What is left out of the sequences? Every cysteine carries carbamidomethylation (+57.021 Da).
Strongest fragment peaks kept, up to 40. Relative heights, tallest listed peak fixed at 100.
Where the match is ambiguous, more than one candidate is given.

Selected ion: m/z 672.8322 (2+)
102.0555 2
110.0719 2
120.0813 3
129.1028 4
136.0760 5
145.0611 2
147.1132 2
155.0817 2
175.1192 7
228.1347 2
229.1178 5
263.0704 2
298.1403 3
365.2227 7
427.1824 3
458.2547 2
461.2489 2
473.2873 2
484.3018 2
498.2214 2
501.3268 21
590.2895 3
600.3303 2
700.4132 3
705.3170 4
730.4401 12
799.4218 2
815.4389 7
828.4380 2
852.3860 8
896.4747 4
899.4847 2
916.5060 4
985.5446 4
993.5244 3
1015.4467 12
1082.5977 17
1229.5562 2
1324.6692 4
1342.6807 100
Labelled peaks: 175.1192 is y1 +R, 473.2873 is y4 +ANI, 700.4132 is y6 +NL, 815.4389 is y7 +D, 985.5446 is y9 +GI, 1082.5977 is y10 +P, 263.0704 is b2 +M(+15.99)D
Proposed peptide: M(+15.99)DPGIDNLANIR (99%)
Modified residues: oxidation on M1 | Calculated monoisotopic mass: 1343.6503 Da | Precursor error: -0.4 ppm | Bonds covered: 6 of 11 | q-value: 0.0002 | Protein: Clathrin heavy chain (Tb10.70.0830, Q38B01) | Location: 642-653 | Measured neutral mass: 1343.650 Da

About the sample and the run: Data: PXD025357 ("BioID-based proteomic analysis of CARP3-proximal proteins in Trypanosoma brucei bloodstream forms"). The sample comes from Trypanosoma brucei. Conditions of this sample: material: cells; time: bloodstream form. Enzyme used for proteolysis: trypsin. Analysis was carried out on Q Exactive. These are deconvoluted peaks, so an ion of higher charge, the precursor included, can appear at its 1+ m/z.